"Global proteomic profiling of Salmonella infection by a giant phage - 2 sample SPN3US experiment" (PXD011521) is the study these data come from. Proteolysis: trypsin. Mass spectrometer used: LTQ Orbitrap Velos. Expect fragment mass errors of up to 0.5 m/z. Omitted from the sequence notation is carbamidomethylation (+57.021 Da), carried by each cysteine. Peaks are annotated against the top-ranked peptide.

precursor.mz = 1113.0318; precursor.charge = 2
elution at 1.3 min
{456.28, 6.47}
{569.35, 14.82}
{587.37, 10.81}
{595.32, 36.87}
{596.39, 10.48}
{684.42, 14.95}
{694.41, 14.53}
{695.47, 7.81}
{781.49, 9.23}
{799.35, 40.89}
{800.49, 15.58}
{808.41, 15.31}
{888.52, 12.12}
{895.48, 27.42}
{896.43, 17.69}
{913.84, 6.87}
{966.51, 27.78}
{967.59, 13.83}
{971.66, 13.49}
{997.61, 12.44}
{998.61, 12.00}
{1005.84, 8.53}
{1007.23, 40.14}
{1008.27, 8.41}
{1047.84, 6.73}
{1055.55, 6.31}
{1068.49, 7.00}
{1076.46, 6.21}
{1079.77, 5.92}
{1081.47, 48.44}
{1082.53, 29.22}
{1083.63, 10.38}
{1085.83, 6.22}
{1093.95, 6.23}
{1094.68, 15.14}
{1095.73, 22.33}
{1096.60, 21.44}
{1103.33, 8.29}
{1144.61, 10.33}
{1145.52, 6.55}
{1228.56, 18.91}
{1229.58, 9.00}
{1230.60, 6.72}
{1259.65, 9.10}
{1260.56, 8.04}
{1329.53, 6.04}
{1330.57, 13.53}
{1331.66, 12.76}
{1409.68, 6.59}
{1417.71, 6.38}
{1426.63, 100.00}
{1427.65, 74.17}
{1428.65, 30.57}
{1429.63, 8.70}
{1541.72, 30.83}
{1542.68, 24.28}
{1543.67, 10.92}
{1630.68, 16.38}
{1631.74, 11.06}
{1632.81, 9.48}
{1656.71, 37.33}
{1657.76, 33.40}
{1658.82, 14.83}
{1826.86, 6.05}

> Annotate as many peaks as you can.
456.28 [b5], 569.35 [b6], 595.32 [y5], 596.39 [y5 isotope], 684.42 [b7], 694.41 [y6], 695.47 [y6 isotope], 781.49 [b8-H2O], 799.35 [b8], 800.49 [b8 isotope], 808.41 [y7], 895.48 [y8], 896.43 [b9], 913.84 [y17^2], 966.51 [y9], 967.59 [y9 isotope], 971.66 [y18^2], 997.61 [b10], 1007.23 [y19^2], 1081.47 [y10], 1082.53 [y10 isotope], 1144.61 [b11], 1145.52 [b11 isotope], 1228.56 [y11], 1229.58 [y11 isotope], 1259.65 [b12], 1260.56 [b12 isotope], 1329.53 [y12], 1330.57 [b13], 1331.66 [b13 isotope], 1409.68 [y13-NH3], 1417.71 [b14], 1426.63 [y13], 1427.65 [y13 isotope], 1541.72 [y14], 1542.68 [y14 isotope], 1630.68 [b16], 1631.74 [b16 isotope], 1656.71 [y15], 1657.76 [y15 isotope], 1826.86 [y17]

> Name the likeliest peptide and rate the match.
IVADGIDDPTFDASNVGDYLK
Certainty: confident

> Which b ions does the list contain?
b5, b6, b7, b8, b9, b10, b11, b12, b13, b14 and b16.

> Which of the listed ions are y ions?
y5, y6, y7, y8, y9, y10, y11, y12, y13, y14, y15, y17, y18 and y19.

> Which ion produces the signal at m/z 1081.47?
The m/z 1081.47 peak is y10, meaning the last 10 residues (DASNVGDYLK), charge 1+.